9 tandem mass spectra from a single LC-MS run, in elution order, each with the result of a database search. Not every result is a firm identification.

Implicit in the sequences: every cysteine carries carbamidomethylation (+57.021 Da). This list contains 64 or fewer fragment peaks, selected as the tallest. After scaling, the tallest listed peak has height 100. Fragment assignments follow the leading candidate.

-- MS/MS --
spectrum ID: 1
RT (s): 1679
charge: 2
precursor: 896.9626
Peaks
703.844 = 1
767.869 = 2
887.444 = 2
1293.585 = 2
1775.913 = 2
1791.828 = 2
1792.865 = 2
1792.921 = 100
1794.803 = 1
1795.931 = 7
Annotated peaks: precursor (1792.921)
Best hit: VNTNAEERYNTIQLK
Confidence in the match: possible
Other candidates: none close
Neutral mass: 1791.911 Da

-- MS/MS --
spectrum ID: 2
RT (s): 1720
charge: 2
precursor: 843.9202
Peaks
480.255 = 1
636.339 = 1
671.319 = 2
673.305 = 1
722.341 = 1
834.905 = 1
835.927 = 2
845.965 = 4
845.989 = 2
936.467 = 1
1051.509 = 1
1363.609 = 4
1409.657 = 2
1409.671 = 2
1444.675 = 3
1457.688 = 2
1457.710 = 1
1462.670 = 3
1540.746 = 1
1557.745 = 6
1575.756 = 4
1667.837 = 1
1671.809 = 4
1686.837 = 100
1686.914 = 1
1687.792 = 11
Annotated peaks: y4 (480.255), y8 (936.467), y9 +D (1051.509), y12 +DYK (1457.688), b5 (636.339), y13-18 (1540.746), precursor-18^2 (834.905), precursor (1686.837)
Best hit: KTDYKDDEIVFSAR
Confidence in the match: probable
Other candidates: none close
Neutral mass: 1685.826 Da

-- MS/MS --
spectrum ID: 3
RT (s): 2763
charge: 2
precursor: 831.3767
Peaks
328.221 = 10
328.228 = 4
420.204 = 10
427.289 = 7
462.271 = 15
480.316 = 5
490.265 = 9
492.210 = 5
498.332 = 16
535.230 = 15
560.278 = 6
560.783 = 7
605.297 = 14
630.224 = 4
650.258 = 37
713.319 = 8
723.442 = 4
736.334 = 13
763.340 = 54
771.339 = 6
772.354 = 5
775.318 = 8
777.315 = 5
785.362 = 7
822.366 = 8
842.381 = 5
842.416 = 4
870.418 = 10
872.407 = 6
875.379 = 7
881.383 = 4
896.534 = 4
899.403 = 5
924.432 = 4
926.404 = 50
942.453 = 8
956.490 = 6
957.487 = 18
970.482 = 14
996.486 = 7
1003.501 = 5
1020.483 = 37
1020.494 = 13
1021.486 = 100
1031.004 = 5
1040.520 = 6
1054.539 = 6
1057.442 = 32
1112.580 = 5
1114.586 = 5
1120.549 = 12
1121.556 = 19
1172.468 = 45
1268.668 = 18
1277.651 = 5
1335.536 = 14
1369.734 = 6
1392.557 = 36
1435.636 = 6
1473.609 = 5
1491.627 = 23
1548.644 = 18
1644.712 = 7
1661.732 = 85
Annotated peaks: y3 +MNR (420.204), y4 +D (535.230), y5 +D (650.258), y6 +L (763.340), y7 +Y (926.404), y8 +M (1057.442), y9 +D (1172.468), y10 +Y (1335.536), y11 +G (1392.557), y12 +V (1491.627), y13 +G (1548.644), b5 (490.265), b6 +D (605.297), b7 +M (736.334), b8 +Y (899.403), y12-18 (1473.609), b8-18 (881.383), a5 (462.271), precursor-18^2 (822.366), precursor (1661.732)
Best hit: LGVGYDMYLDDMNR
Confidence in the match: confident
Other candidates: none close
Neutral mass: 1660.739 Da

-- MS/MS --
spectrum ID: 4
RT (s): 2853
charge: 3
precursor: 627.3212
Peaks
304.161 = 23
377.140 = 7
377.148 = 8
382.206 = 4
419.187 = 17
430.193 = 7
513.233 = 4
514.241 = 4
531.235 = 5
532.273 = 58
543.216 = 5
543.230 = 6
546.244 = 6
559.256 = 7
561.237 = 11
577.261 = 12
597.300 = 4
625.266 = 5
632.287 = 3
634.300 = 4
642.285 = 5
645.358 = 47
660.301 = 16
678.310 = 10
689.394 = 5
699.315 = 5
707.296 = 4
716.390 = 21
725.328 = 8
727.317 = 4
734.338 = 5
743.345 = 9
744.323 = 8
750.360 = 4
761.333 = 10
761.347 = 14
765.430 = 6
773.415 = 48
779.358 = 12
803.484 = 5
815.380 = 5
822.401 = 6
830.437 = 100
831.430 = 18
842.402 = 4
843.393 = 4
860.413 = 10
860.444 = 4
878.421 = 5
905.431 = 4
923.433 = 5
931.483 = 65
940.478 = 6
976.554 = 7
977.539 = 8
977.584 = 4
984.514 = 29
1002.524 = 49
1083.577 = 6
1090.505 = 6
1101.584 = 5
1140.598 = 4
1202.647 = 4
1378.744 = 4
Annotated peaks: y2 +ER (304.161), y3 +D (419.187), y4 +L (532.273), y5 +I (645.358), y6 +A (716.390), y7 +G (773.415), y8 +G (830.437), y9 +T (931.483), y10 +A (1002.524), y11 +V (1101.584), y12 +T (1202.647), b4 (430.193), b5 +F (577.261), b6 +T (678.310), b7 +T (779.358), b8 +V (878.421), y10-18 (984.514), y11-18 (1083.577), b5-18 (559.256), b6-18 (660.301), b7-18 (761.347), b8-18 (860.413), b11-17 (1090.505), precursor^2 (940.478), int(NDF) (377.148)
Best hit: SLNDFTTVATGGAILDER
Confidence in the match: possible
Other candidates: SLNDFTTVATGGALIDER (possible); SLNDFTTVATGGALLDER (unlikely)
The sequence fits with Ile and with Leu.
Neutral mass: 1878.942 Da

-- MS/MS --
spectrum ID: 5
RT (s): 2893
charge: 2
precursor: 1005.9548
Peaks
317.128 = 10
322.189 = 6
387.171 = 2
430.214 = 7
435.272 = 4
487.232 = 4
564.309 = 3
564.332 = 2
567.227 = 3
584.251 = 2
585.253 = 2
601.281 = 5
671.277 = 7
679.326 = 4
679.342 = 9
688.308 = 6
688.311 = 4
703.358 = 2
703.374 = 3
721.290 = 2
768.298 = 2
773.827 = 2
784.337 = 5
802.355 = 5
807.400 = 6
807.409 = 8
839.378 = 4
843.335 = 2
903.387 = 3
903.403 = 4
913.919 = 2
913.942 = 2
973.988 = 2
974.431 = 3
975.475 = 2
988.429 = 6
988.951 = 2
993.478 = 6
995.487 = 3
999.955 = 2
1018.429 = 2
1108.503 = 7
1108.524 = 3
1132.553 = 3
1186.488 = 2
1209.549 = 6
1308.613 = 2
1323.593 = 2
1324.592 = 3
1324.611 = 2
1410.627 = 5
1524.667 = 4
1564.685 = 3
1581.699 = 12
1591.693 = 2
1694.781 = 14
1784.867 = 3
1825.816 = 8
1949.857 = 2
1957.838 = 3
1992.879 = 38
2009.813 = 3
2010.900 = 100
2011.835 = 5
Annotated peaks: y2 +FR (322.189), y3 +I (435.272), y4 +E (564.309), y5 +D (679.342), y6 +Q (807.400), y7 +W (993.478), y8 +D (1108.503), y9 +T (1209.549), y10 +N (1323.593), y11 +S (1410.627), y12 +N (1524.667), y13 +G (1581.699), y14 +L (1694.781), y15 +M (1825.816), b3 +ANM (317.128), b4 +L (430.214), b5 +G (487.232), b6 +N (601.281), b7 +S (688.308), b8 +N (802.355), b9 +T (903.403), b10 +D (1018.429), y7-18 (975.475), y13-17 (1564.685), y14-17^2 (839.378), b6-17 (584.251), b7-17 (671.277), b8-18 (784.337), b11-18 (1186.488), precursor (2010.900), y10 isotope (1324.592)
Best hit: ANMLGNSNTDWQDEIFR
Confidence in the match: confident
Other candidates: none close
Neutral mass: 2009.895 Da

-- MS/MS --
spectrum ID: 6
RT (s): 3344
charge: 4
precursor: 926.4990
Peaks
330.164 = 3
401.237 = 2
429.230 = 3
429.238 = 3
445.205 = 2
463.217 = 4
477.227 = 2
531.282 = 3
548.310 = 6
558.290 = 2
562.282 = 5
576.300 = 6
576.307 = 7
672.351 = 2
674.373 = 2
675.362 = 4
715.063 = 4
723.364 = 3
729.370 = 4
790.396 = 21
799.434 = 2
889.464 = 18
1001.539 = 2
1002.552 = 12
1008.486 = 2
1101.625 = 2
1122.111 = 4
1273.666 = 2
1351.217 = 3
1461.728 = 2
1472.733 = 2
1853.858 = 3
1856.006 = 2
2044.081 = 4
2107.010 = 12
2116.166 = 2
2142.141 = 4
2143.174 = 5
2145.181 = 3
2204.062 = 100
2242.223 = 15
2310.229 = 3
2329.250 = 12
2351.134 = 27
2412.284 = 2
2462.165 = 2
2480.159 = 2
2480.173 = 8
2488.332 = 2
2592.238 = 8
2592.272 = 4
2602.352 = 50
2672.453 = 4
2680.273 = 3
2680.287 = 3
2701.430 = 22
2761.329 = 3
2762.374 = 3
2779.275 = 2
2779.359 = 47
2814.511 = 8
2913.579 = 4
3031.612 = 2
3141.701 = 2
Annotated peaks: y4 (463.217), y5 +V (562.282), y6 +L (675.362), y7 +D (790.396), y8 +V (889.464), y9 +L (1002.552), y10 +V (1101.625), y12 +GD (1273.666), y14 +ST (1461.728), b19 (2044.081), b20 +V (2143.174), b20^3 (715.063), b21 +V (2242.223), b22 +S (2329.250), b25 +TGD (2602.352), b26 +V (2701.430), b26^2 (1351.217), b27 +L (2814.511), b28 +V (2913.579), b30 +DL (3141.701), y4-18 (445.205), y29-17 (3031.612), b23-18 (2412.284)
Best hit: INNLLSSDKLTIAHIHTGDVVSTGDVLVDLVDNSK
Confidence in the match: probable
Other candidates: none close
Neutral mass: 3701.967 Da
Looks chimeric with: VSLEFPPTPIHQYFNGIDHFYTR (3+, m/z 926.79): b4 (429.238), b5 (576.307), y5 (723.364), y8 (1008.486), y21 (2592.272)

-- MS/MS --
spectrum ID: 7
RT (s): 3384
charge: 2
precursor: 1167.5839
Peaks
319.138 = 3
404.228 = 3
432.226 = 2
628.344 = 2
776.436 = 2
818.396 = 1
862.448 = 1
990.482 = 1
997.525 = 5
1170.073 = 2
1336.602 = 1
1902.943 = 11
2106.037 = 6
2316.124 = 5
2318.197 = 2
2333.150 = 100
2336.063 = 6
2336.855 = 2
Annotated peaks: y6 (776.436), y17 (1902.943), b3 +FGN (319.138), b4 +I (432.226), b6 +PV (628.344), b8 +SF (862.448), a4 (404.228)
Best hit: FGNIPVSFNSGSTSYNINLFR
Confidence in the match: probable
Other candidates: none close
Neutral mass: 2333.153 Da

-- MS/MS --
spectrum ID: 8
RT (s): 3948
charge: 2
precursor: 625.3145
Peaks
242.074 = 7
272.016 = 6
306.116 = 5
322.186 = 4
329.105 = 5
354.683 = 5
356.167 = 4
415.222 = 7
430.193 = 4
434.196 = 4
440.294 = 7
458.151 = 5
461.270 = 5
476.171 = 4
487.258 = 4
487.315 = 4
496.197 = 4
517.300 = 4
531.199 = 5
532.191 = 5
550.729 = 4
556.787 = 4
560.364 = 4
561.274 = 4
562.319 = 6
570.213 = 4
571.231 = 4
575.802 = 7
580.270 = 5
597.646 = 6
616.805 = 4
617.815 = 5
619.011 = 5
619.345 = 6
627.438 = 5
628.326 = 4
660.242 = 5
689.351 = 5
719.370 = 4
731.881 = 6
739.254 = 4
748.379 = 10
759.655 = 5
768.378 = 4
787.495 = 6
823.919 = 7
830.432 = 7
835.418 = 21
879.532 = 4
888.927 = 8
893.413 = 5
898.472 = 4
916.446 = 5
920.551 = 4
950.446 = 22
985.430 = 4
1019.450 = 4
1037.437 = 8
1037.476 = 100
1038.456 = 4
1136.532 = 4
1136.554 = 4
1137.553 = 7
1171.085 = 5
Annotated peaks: y4 (461.270), y5 +T (562.319), y7 +GE (748.379), y8 +S (835.418), y9 +D (950.446), y10 +S (1037.476), y11 +V (1136.532), b4 (415.222), y10-18 (1019.450), b10-17 (985.430), precursor-17^2 (616.805)
Best hit: IVSDSGETVNTK
Confidence in the match: confident
Other candidates: none close
Neutral mass: 1248.614 Da

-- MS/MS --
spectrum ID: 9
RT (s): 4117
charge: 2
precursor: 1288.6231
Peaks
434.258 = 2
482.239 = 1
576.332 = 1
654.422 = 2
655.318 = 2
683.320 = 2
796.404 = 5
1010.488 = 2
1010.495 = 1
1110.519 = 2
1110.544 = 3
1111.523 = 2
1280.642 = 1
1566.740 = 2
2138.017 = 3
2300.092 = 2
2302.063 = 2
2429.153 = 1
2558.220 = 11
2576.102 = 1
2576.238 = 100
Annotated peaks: y4 (434.258), y6 +AA (576.332), y11 (1110.544), y13 +GI (1280.642), y16 +NGD (1566.740), y22 (2300.092), b5 (683.320), b6 +I (796.404), b8 +DV (1010.495), precursor (2576.238)
Best hit: YLYGWIDVNGDGIFSGNEAATVSK
Confidence in the match: probable
Other candidates: none close
Neutral mass: 2575.232 Da

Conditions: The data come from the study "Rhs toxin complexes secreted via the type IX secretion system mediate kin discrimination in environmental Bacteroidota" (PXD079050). The sample was sourced from Chryseobacterium nematophagum. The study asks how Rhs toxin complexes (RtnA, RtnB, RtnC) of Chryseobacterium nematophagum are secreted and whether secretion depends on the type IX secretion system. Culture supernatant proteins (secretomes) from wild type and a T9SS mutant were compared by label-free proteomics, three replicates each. Recorded for this sample: material: culture supernatant (secreted proteins); genotype: wild type; time: overnight culture; extract: TCA precipitation. Proteins were digested with trypsin. The instrument was timsTOF HT.